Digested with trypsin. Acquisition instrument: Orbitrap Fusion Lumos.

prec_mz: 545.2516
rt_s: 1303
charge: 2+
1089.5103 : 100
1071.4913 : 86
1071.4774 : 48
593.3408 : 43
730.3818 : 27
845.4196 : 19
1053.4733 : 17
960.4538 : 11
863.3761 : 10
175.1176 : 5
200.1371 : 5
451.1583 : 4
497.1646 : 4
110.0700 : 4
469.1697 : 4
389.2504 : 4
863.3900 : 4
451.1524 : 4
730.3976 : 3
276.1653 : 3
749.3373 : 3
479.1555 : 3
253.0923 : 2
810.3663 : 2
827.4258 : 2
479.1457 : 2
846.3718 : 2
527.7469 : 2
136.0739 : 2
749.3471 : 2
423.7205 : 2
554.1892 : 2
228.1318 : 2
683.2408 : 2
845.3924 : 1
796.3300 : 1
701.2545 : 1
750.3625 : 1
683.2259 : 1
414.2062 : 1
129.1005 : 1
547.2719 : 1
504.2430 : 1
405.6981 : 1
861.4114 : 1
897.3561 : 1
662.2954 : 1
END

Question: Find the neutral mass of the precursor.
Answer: A neutral mass of 1088.489 Da follows from (m/z − 1.00728) × 2.

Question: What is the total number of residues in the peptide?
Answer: 9 residues in total.

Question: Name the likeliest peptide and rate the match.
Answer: EDDHGFITR
ID confidence: 0.99

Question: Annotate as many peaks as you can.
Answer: {"175.1176": "y1", "276.1653": "y2", "389.2504": "y3", "593.3408": "y5", "730.3976": "y6", "845.4196": "y7", "960.4538": "y8", "497.1646": "b4", "554.1892": "b5", "701.2545": "b6", "827.4258": "y7-H2O", "414.2062": "y7-H2O++", "479.1555": "b4-H2O", "683.2408": "b6-H2O", "796.3300": "b7-H2O", "897.3561": "b8-H2O", "469.1697": "a4", "110.0700": "H immonium"}

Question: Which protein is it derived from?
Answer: Heat shock protein 23 (Hsp23, P02516), residues 104 to 112.

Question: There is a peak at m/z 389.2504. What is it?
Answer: The peak at m/z 389.2504 comes from y3, that is, the last 3 residues (ITR), charge 1+.

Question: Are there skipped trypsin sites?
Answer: Missed cleavages: none.